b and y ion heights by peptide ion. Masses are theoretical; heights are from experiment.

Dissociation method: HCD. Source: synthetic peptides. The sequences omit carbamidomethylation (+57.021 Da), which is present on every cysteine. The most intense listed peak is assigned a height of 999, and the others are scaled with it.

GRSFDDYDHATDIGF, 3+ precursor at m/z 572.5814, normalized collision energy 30
> 166.09;490 [y1]
> 223.11;283 [y2]
> 547.22;175 [b9^2]
> 563.26;38 [b5]
> 582.74;158 [b10^2]
> 633.26;103 [b11^2]
> 678.28;43 [b6]
> 690.78;999 [b12^2]
> 747.32;77 [b13^2]
> 775.83;251 [b14^2]
> 841.35;13 [b7]
> 956.37;93 [b8]
> 1093.43;19 [b9]

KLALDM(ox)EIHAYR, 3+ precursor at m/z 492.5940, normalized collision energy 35
> 175.12;257 [y1]
> 242.19;81 [b2]
> 273.64;324 [y4^2]
> 313.22;39 [b3]
> 330.18;111 [y5^2]
> 338.18;217 [y2]
> 344.69;18 [b6^2]
> 394.71;34 [y6^2]
> 409.22;620 [y3]
> 426.31;32 [b4]
> 468.22;147 [y7^2]
> 525.74;240 [y8^2]
> 534.28;13 [b9^2]
> 541.33;67 [b5]
> 546.28;999 [y4]
> 582.28;205 [y9^2]
> 617.80;247 [y10^2]
> 659.36;299 [y5]
> 674.34;70 [y11^2]
> 688.37;29 [b6]
> 788.40;201 [y6]
> 817.41;55 [b7]
> 930.50;12 [b8]
> 935.44;51 [y7]
> 1050.47;110 [y8]
> 1163.55;17 [y9]

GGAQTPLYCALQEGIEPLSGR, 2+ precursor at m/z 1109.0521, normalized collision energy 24
> 175.12;99 [y1]
> 186.09;44 [b3]
> 232.14;137 [y2]
> 314.15;113 [b4]
> 319.17;165 [y3]
> 415.19;350 [b5]
> 529.31;999 [y5]
> 625.33;125 [b7]
> 658.35;563 [y6]
> 771.44;60 [y7]
> 788.39;259 [b8]
> 828.46;402 [y8]
> 901.96;924 [y16^2]
> 948.42;96 [b9]
> 952.48;348 [y17^2]
> 957.50;353 [y9]
> 1016.51;45 [y18^2]
> 1019.46;107 [b10]
> 1052.03;40 [y19^2]
> 1080.54;39 [y20^2]
> 1085.56;396 [y10]
> 1132.55;116 [b11]
> 1198.64;227 [y11]
> 1260.60;118 [b12]
> 1269.68;248 [y12]
> 1389.65;114 [b13]
> 1429.71;519 [y13]
> 1559.75;147 [b15]
> 1592.77;287 [y14]
> 1688.79;255 [b16]
> 1802.91;757 [y16]
> 1898.93;49 [b18]
> 1903.96;73 [y17]

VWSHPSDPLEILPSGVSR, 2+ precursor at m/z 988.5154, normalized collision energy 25
> 175.12;35 [y1]
> 510.25;739 [b4]
> 510.25;739 [b9^2]
> 602.33;473 [y6]
> 607.30;43 [b5]
> 715.41;196 [y7]
> 733.90;129 [y14^2]
> 802.43;370 [y15^2]
> 809.36;717 [b7]
> 828.49;105 [y8]
> 845.94;532 [y16^2]
> 1148.54;135 [b10]
> 1167.67;909 [y11]
> 1261.62;149 [b11]
> 1369.73;48 [y13]
> 1374.71;265 [b12]
> 1466.78;999 [y14]

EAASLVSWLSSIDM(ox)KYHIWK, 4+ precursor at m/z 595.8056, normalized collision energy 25
> 147.11;27 [y1]
> 201.09;478 [b2]
> 272.12;83 [b3]
> 333.19;65 [y2]
> 359.16;33 [b4]
> 472.24;64 [b5]
> 475.24;76 [y11^3]
> 511.27;48 [y7^2]
> 512.93;56 [y12^3]
> 568.78;55 [y8^2]
> 571.31;71 [b6]
> 574.96;88 [y13^3]
> 603.97;105 [y14^3]
> 625.32;52 [y9^2]
> 636.99;102 [y15^3]
> 658.34;87 [b7]
> 668.84;150 [y10^2]
> 674.69;132 [y16^3]
> 703.70;93 [y17^3]
> 712.36;999 [y11^2]
> 727.38;244 [y18^3]
> 768.90;443 [y12^2]
> 844.42;65 [b8]
> 861.94;263 [y13^2]
> 905.45;825 [y14^2]
> 954.99;216 [y15^2]
> 1011.53;67 [y16^2]

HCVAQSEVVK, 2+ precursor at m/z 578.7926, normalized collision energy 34
> 147.11;870 [y1]
> 246.18;555 [y2]
> 298.10;999 [b2]
> 345.25;174 [y3]
> 397.17;210 [b3]
> 456.21;88 [b8^2]
> 468.20;141 [b4]
> 561.32;100 [y5]
> 596.26;272 [b5]
> 683.29;112 [b6]
> 760.42;532 [y7]
> 812.34;760 [b7]
> 859.49;791 [y8]
> 911.40;711 [b8]
> 1010.47;161 [b9]
> 1019.52;912 [y9]

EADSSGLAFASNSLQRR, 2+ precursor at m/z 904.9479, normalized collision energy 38
> 175.12;296 [y1]
> 201.09;50 [b2]
> 316.11;60 [b3]
> 331.22;23 [y2]
> 403.15;28 [b4]
> 459.28;8 [y3]
> 466.26;32 [y8^2]
> 490.18;17 [b5]
> 539.79;66 [y9^2]
> 547.20;64 [b6]
> 572.36;14 [y4]
> 575.31;73 [y10^2]
> 631.85;37 [y11^2]
> 659.39;28 [y5]
> 660.28;24 [b7]
> 703.88;78 [y13^2]
> 731.32;36 [b8]
> 747.39;999 [y14^2]
> 773.44;20 [y6]
> 804.91;73 [y15^2]
> 840.43;117 [y16^2]
> 860.47;36 [y7]
> 931.51;62 [y8]
> 1078.58;46 [y9]
> 1149.61;55 [y10]
> 1262.70;8 [y11]
> 1319.72;38 [y12]
> 1406.75;6 [y13]
> 1634.78;16 [b16]

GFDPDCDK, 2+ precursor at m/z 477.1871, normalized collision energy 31
> 147.11;121 [y1]
> 205.10;379 [b2]
> 317.63;134 [y5^2]
> 320.12;100 [b3]
> 375.14;30 [y6^2]
> 422.17;148 [y3]
> 537.20;124 [y4]
> 634.25;999 [y5]
> 749.28;300 [y6]

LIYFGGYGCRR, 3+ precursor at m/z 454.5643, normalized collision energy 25
> 175.12;8 [y1]
> 227.18;75 [b2]
> 246.13;1 [y3^2]
> 274.64;1 [y4^2]
> 331.22;1 [y2]
> 356.17;2 [y5^2]
> 384.68;4 [y6^2]
> 390.24;6 [b3]
> 413.19;62 [y7^2]
> 486.73;143 [y8^2]
> 491.25;1 [y3]
> 548.27;1 [y4]
> 568.26;999 [y9^2]
> 594.29;1 [b10^2]
> 624.80;100 [y10^2]
> 825.38;2 [y7]
> 972.45;1 [y8]

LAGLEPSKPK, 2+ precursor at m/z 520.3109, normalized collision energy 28
> 147.11;307 [y1]
> 185.13;417 [b2]
> 242.15;410 [b3]
> 244.17;519 [y2]
> 278.68;42 [y5^2]
> 355.23;146 [b4]
> 399.74;34 [y7^2]
> 428.25;521 [y8^2]
> 463.77;493 [y9^2]
> 484.28;223 [b5]
> 556.35;999 [y5]
> 668.36;50 [b7]
> 685.39;464 [y6]
> 798.47;64 [y7]
> 855.49;732 [y8]
> 926.53;183 [y9]

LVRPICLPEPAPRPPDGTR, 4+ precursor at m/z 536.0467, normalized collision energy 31
> 175.12;39 [y1]
> 213.16;25 [b2]
> 321.66;8 [y6^2]
> 333.19;138 [y3]
> 355.19;60 [y10^3]
> 369.26;23 [b3]
> 370.22;155 [b6^2]
> 426.76;60 [b7^2]
> 430.56;71 [y12^3]
> 448.24;90 [y8^2]
> 475.29;14 [b8^2]
> 483.76;26 [y9^2]
> 532.29;999 [y10^2]
> 579.40;83 [b5]
> 596.81;63 [y11^2]
> 643.68;29 [y17^3]
> 645.33;665 [y12^2]
> 701.88;38 [y13^2]
> 739.43;173 [b6]
> 852.51;162 [b7]
> 1078.61;19 [b9]